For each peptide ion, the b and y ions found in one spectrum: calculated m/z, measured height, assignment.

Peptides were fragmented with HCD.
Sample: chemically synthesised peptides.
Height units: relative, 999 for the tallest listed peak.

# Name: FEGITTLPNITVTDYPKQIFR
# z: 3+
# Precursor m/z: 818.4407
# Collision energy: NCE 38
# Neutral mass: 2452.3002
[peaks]
175.119 (int. 120) (y1+);
277.118 (int. 999) (b2+);
322.187 (int. 100) (y2+);
334.140 (int. 969) (b3+);
394.742 (int. 30) (y6++);
435.271 (int. 90) (y3+);
447.224 (int. 40) (b4+);
476.274 (int. 20) (y7++);
548.271 (int. 20) (b5+);
563.330 (int. 90) (y4+);
584.311 (int. 40) (y9++);
633.846 (int. 30) (y10++);
684.370 (int. 40) (y11++);
691.425 (int. 60) (y5+);
740.912 (int. 20) (y12++);
788.478 (int. 420) (y6+);
797.933 (int. 10) (y13++);
846.459 (int. 70) (y14++);
951.541 (int. 859) (y7+);
953.525 (int. 60) (y16++);
1066.568 (int. 170) (y8+);
1167.616 (int. 440) (y9+);
1266.684 (int. 210) (y10+);
1367.732 (int. 340) (y11+);
1480.816 (int. 70) (y12+);
1594.859 (int. 50) (y13+);
1691.911 (int. 140) (y14+)

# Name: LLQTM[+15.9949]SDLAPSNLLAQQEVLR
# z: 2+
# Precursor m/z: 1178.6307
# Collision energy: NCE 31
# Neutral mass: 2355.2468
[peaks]
175.119 (int. 100) (y1+);
227.175 (int. 60) (b2+);
288.203 (int. 80) (y2+);
355.234 (int. 90) (b3+);
387.271 (int. 70) (y3+);
456.282 (int. 50) (b4+);
516.314 (int. 70) (y4+);
603.317 (int. 40) (b5+);
644.373 (int. 110) (y5+);
684.386 (int. 20) (y12++);
690.349 (int. 20) (b6+);
772.431 (int. 120) (y6+);
805.376 (int. 70) (b7+);
843.468 (int. 210) (y7+);
918.460 (int. 30) (b8+);
956.552 (int. 100) (y8+);
989.497 (int. 40) (b9+);
1069.636 (int. 40) (y9+);
1183.679 (int. 30) (y10+);
1270.711 (int. 30) (y11+);
1367.764 (int. 999) (y12+);
1438.801 (int. 260) (y13+);
1551.885 (int. 70) (y14+);
1666.912 (int. 40) (y15+);
1753.944 (int. 70) (y16+)

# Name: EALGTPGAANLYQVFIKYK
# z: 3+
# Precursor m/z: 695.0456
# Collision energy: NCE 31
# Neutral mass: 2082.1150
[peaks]
147.113 (int. 90) (y1+);
201.087 (int. 250) (b2+);
310.176 (int. 160) (y2+);
314.171 (int. 20) (b3+);
371.193 (int. 30) (b4+);
472.240 (int. 40) (b5+);
569.293 (int. 20) (b6+);
697.352 (int. 30) (b8+);
757.922 (int. 30) (y13++);
768.389 (int. 100) (b9+);
806.448 (int. 999) (y14++);
856.972 (int. 90) (y15++);
885.483 (int. 40) (y16++);
942.025 (int. 30) (y17++);
1315.741 (int. 60) (y10+);
1386.778 (int. 40) (y11+)

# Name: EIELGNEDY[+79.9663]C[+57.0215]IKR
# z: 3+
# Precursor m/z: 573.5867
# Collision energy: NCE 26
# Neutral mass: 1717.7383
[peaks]
175.119 (int. 60) (y1+);
243.134 (int. 170) (b2+);
372.177 (int. 60) (b3+);
532.218 (int. 120) (y7++);
589.239 (int. 150) (y8++);
617.750 (int. 999) (y9++);
674.292 (int. 460) (y10++);
738.813 (int. 280) (y11++);
819.358 (int. 50) (y5+);
934.385 (int. 20) (y6+)

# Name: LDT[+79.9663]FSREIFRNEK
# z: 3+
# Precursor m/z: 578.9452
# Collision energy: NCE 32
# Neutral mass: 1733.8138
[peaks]
147.113 (int. 200) (y1+);
229.118 (int. 430) (b2+);
347.188 (int. 60) (y5++);
390.198 (int. 40) (y3+);
403.730 (int. 140) (y6++);
410.132 (int. 150) (b3+);
465.192 (int. 80) (b7++);
589.817 (int. 629) (y9++);
663.352 (int. 999) (y10++);
693.368 (int. 270) (y5+);
794.861 (int. 70) (b12++);
806.452 (int. 60) (y6+);
811.372 (int. 519) (y12++);
929.376 (int. 80) (b7+);
935.495 (int. 60) (y7+)

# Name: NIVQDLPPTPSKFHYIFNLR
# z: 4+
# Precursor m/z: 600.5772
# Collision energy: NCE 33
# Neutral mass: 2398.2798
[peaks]
175.119 (int. 97) (y1+);
228.134 (int. 483) (b2+);
288.203 (int. 11) (y2+);
327.203 (int. 140) (b3+);
402.246 (int. 21) (y3+);
442.244 (int. 21) (y10+++);
474.594 (int. 32) (y11+++);
481.764 (int. 43) (y7++);
549.314 (int. 150) (y4+);
555.298 (int. 86) (y8++);
570.288 (int. 118) (b5+);
572.979 (int. 344) (y14+++);
619.346 (int. 43) (y9++);
662.398 (int. 150) (y5+);
662.862 (int. 43) (y10++);
683.372 (int. 75) (b6+);
711.388 (int. 580) (y11++);
719.390 (int. 11) (b13++);
761.912 (int. 118) (y12++);
762.420 (int. 118) (y19+++);
780.425 (int. 11) (b7+);
810.438 (int. 279) (y13++);
825.462 (int. 226) (y6+);
858.965 (int. 999) (y14++);
915.507 (int. 43) (y15++);
962.521 (int. 161) (y7+);
973.020 (int. 43) (y16++);
1109.589 (int. 129) (y8+);
1237.684 (int. 21) (y9+);
1324.716 (int. 21) (y10+);
1421.769 (int. 64) (y11+)

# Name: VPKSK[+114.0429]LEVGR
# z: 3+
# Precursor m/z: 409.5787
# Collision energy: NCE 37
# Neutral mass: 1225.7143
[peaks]
166.108 (int. 10) (y3++);
175.119 (int. 350) (y1+);
197.128 (int. 40) (b2+);
232.140 (int. 460) (y2+);
325.223 (int. 10) (b3+);
331.209 (int. 999) (y3+);
408.240 (int. 30) (y6++);
412.255 (int. 10) (b4+);
451.756 (int. 20) (y7++);
460.251 (int. 679) (y4+);
498.298 (int. 60) (b8++);
515.804 (int. 390) (y8++);
526.809 (int. 20) (b9++);
564.330 (int. 280) (y9++);
573.336 (int. 509) (y5+);
815.473 (int. 160) (y6+);
896.520 (int. 10) (b7+);
902.505 (int. 869) (y7+);
1030.600 (int. 160) (y8+)